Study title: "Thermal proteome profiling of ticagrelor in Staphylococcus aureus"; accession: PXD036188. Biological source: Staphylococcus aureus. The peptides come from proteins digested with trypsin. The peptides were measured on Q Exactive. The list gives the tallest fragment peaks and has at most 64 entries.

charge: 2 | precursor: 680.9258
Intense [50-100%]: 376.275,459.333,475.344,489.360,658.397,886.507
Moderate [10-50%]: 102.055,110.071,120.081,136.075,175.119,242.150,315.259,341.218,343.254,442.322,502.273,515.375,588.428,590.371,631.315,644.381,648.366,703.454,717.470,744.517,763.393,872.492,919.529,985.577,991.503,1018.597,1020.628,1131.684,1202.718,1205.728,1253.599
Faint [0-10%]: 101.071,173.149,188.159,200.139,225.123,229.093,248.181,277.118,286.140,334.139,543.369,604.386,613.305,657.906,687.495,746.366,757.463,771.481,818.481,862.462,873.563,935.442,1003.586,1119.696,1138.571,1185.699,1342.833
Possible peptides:
1) [TMT6plex]-IVSDLDLK[TMT6plex], confident
Mods: a TMT 6/10/11-plex tag on the N-terminus and a TMT 6/10/11-plex tag on K8; Backbone bonds with an ion: 6 of 7; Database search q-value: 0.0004; Measured neutral mass: 1359.837 Da; Residues whose order the peaks leave open: S3-D4
What each peak is: [(315.259, "a1"), (343.254, "b1"), (376.275, "y1"), (442.322, "b2"), (489.360, "y2"), (604.386, "y3"), (644.381, "b4"), (717.470, "y4"), (757.463, "b5"), (872.492, "b6"), (919.529, "y6"), (985.577, "b7"), (1018.597, "y7")]